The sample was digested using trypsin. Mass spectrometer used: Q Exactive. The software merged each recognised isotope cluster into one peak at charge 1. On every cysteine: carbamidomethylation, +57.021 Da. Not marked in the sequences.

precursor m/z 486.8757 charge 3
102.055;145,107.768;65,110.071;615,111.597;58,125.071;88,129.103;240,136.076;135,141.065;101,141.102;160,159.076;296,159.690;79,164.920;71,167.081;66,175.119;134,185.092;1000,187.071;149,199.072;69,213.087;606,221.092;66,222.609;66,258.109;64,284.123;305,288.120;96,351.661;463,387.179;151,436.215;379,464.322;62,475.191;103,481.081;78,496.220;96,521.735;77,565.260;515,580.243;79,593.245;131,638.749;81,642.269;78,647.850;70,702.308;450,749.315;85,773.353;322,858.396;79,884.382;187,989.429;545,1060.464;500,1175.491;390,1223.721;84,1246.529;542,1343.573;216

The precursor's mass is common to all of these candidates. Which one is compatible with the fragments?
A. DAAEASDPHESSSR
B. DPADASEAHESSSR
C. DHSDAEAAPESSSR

B, DPADASEAHESSSR.

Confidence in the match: confident
Peaks accounted for:
Imm-E: 102.055
Imm-H: 110.071
AS-H2O internal: 141.065
AS internal: 159.076
y1: 175.119
a2: 185.092
AD internal: 187.071
b2: 213.087
ADA internal: 258.109
b3: 284.123
ASE internal: 288.120
y6++: 351.661
y7++: 387.179
y4: 436.215
y10-H2O++: 521.735
y5: 565.260
y7: 773.353
y8-H2O: 884.382
y9: 989.429
y10: 1060.464
y11: 1175.491
y12: 1246.529
y13: 1343.573